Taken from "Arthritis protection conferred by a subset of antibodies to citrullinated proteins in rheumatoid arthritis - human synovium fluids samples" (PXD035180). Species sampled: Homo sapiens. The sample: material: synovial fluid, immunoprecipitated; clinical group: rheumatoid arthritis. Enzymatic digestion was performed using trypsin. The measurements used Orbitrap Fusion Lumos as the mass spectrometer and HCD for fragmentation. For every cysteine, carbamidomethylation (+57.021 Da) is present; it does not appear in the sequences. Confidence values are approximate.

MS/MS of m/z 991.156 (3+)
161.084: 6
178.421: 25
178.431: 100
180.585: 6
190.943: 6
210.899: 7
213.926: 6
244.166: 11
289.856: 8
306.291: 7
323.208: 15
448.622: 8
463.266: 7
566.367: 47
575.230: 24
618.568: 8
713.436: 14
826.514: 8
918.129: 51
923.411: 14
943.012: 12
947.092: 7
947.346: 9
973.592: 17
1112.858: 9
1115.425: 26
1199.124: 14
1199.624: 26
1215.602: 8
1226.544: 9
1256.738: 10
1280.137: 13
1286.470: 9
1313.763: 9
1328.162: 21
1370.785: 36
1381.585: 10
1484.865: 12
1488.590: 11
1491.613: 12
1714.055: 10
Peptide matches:
#1 YGPPCPS[Formyl]CPAPEFLGGPSVFLFPPKPK, very low
Ions assigned:
y5	566.37
y13	1370.79
b10	1115.43
y22²⁺ M+1	1199.62
b5	575.23
y8	973.59
internal PPK	323.21
y6	713.44
y22²⁺	1199.12
y2	244.17
b13	1488.59
y11	1256.74
y12	1313.76
b8	947.35
y7	826.51